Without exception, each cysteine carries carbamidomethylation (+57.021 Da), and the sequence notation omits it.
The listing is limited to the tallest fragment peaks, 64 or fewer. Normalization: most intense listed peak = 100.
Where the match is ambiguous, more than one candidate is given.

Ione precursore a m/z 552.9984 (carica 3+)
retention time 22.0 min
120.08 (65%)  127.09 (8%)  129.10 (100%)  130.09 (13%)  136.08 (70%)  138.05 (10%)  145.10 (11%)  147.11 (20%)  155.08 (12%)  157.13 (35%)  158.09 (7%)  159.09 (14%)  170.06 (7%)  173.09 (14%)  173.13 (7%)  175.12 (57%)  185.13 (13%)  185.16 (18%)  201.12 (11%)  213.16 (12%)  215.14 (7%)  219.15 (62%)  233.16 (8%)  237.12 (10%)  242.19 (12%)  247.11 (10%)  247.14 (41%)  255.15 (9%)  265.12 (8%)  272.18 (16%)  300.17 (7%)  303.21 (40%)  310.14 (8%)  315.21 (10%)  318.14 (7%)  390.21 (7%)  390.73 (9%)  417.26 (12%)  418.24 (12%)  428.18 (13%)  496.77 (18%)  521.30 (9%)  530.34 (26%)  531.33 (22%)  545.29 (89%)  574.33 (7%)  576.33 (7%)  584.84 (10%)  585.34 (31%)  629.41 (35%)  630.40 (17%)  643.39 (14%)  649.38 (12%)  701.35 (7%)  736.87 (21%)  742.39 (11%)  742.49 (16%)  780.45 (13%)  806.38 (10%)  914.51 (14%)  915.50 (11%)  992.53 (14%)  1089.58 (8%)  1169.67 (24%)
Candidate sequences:
* VFIKPGTGN(+0.98)IVINKR, 0.80
* something unlisted, 0.20
Peak annotations: 120.08 imm F | 219.15 a2 | 175.12 y1 | 247.14 b2 | 303.21 y2 | 629.41 y5 | 585.34 y11^2+ | 530.34 y4 | 1169.67 y11 | 742.49 y6 | 428.18 int(PGTGN(+0.98)) | 417.26 y3 | 649.38 y12^2+ | 915.50 b9 | 315.21 y5^2+ | 576.33 y11-H2O^2+ | 158.09 y1-NH3

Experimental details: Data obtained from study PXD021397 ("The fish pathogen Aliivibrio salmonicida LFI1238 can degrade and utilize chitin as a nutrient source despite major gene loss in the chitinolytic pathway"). The material is from Aliivibrio salmonicida LFI1238. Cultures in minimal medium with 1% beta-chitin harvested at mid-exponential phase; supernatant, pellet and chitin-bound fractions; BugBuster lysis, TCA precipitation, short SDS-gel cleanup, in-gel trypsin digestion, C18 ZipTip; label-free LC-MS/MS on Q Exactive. Sample conditions: strain: LFI1238; medium: minimal medium with 1% beta-chitin as sole carbon source; time: mid-exponential phase. The peptides come from proteins digested with trypsin. Fragmentation by HCD; spectra measured on Q Exactive.